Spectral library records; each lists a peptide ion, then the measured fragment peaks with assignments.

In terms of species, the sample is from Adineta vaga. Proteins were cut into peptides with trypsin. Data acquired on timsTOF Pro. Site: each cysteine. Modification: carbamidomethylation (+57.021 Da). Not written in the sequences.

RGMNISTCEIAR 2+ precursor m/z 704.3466
246.1575 4 y2
291.1815 4
309.1285 7
371.6880 5 b7-H2O++
422.2233 7
442.1923 7 b4-NH3
451.2047 4
473.2405 4
488.2930 5
504.2545 4
510.2506 6
511.7407 5
517.2193 4
527.2750 10
544.3054 10 a5
545.2979 5
561.2554 4
572.3030 8 b5
573.2975 4
587.2505 4
596.8191 4
608.2874 4 b11-H2O++
619.3090 6
630.8022 6
631.2643 4
641.3259 5 b6-H2O
648.3039 5 y5
648.3239 4
650.3112 7
658.8377 6
659.3349 13 b6
667.8687 4
669.3460 4
674.8210 4
674.8425 5
675.3256 6
675.8117 4
678.3469 5
682.3412 20
682.8308 4
683.3162 8
683.3701 6
686.8537 9
687.3419 4
695.3425 23 precursor-H2O++
695.8349 97 precursor-NH3++
696.3353 100 precursor-NH3++ isotope
715.3451 5
749.3645 7 y6
760.3779 12 b7
829.4025 4
836.4016 10 y7
846.4368 4
858.4544 12
860.4480 5
903.3805 4 b8-NH3
920.4125 4 b8
986.5546 7
1021.4547 5 a9
1049.4504 33 b9
1162.5354 7 b10
1194.5759 4 y10
1233.5667 8 b11
1251.5798 4 y11
ID confidence: 99%

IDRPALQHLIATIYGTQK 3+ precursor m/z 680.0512
356.1852 8
380.1958 9
385.2189 12 b3
433.2426 19 y4
452.2607 43
466.2598 97 b8++
508.7983 11
509.3025 24
522.7923 11
522.8063 30 b9++
523.3034 61
532.2361 10
538.7656 9
539.2631 14
566.3457 10
566.9279 10
571.2399 9
579.3426 43 b10++
579.8530 36
581.3228 20
596.3059 44 y5
604.0146 15 y16+++
614.8619 22 b11++
618.9958 8
622.8501 19 y11++
623.3597 31
633.5870 8
638.4016 11 a6
656.3856 15 b12-H2O++
656.8809 16 b12-NH3++
665.3857 9 b12++
665.8929 26
666.0449 9
666.3964 26 b6
674.0535 34 precursor-H2O+++
687.6747 8
694.4127 23
709.3942 11 y6
710.3904 22
713.4296 17
720.3905 8
721.9631 9
722.4214 18
761.2964 9
766.4560 12 a7
782.4104 9
790.7200 9
794.4516 100 b7
795.4424 30
795.4660 10
796.4577 11
797.8611 20
803.4578 8 b14++
810.4227 9
810.4462 39 y7
812.4352 15
862.3950 19
873.4888 10 b16-H2O++
881.4739 78 y8
931.5106 10 b8
990.1592 10
994.5575 81 y9
1068.6007 12
1108.6273 11
ID confidence: 99%

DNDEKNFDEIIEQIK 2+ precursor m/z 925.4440
356.2121 20
372.1684 100
379.0641 17
398.2183 38
474.1486 22 b4
476.1345 15
499.2895 32 y4-H2O
510.2161 15
511.2896 16
511.3134 27
516.3155 27
517.2979 20 y4
518.3022 26
536.2787 20
550.2259 16
554.2169 22 b9++
559.2758 15
589.2487 16
603.2550 20
606.2754 20
630.3818 49 y5
644.3886 15
675.3250 17
688.8780 16 y11++
716.2784 50 b6
717.2984 26
730.3320 15
735.3089 31
739.3423 26
743.4668 24 y6
744.2006 15
753.4053 28 y12++
762.3126 16
782.3971 15
785.8482 24
811.4084 17
811.9165 28
833.3946 33
867.9280 18 y14++
869.4233 17
869.9464 15
872.5074 18 y7
907.9164 18
916.4227 55 precursor-H2O++
917.4071 33
920.4767 26
920.8076 51
927.1450 28
927.4846 41
928.4184 59
935.9969 17
987.5280 34 y8
1072.5179 34
1073.1783 31
1090.3816 20 b9-NH3
1108.4340 24
1109.4197 17
1115.5507 100
1194.0720 18
1217.6132 19
1248.6617 19 y10
1249.6460 25
1331.6285 27
1342.5624 19
ID confidence: 99%